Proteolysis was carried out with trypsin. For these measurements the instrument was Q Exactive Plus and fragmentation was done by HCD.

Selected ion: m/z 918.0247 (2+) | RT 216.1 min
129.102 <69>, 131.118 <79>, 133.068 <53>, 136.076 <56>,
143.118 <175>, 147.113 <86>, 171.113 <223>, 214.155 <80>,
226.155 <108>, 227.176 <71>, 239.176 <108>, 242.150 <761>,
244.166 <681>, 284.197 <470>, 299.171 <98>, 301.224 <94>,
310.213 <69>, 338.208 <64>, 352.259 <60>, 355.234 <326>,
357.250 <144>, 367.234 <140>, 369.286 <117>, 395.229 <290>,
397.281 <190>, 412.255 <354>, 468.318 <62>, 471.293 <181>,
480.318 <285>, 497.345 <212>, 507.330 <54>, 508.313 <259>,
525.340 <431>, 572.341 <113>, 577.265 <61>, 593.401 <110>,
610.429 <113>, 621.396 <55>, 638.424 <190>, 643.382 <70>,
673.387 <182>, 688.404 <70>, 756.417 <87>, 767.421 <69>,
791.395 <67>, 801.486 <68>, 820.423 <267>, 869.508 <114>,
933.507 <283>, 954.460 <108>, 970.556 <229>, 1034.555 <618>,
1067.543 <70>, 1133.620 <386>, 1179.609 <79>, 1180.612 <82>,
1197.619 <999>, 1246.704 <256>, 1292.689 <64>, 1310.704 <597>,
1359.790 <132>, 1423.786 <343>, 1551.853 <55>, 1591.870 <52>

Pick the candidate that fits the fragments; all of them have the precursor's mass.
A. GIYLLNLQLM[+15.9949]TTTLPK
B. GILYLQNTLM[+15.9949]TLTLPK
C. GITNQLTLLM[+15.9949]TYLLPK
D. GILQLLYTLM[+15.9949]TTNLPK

GILQLLYTLM[+15.9949]TTNLPK, labeled D. Number of matched b and y ions: 5 for A, 8 for B, 5 for C and 20 for D.

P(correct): 99%
Annotated peaks: 147.113: y1, 244.166: y2, 357.250: y3, 471.293: y4, 572.341: y5, 673.387: y6, 820.423: y7, 933.507: y8, 1034.555: y9, 1197.619: y10, 1310.704: y11, 1423.786: y12, 1551.853: y13, 171.113: b2, 284.197: b3, 412.255: b4, 525.340: b5, 638.424: b6, 801.486: b7, 1591.870: b14, 129.102: y1-H2O, 226.155: y2-H2O, 869.508: y8-CH4SO, 970.556: y9-CH4SO, 1133.620: y10-CH4SO, 1179.609: y10-H2O, 1246.704: y11-CH4SO, 1292.689: y11-H2O, 1359.790: y12-CH4SO, 767.421: y13-H2O++, 395.229: b4-NH3, 507.330: b5-H2O, 508.313: b5-NH3, 621.396: b6-NH3, 143.118: a2, 497.345: a5, 610.429: a6, 214.155: LQ-CO internal, 227.176: IL internal, 242.150: LQ internal, 355.234: ILQ internal, 468.318: ILQL internal, 136.076: Y immonium, 1180.612: y10-H2O isotope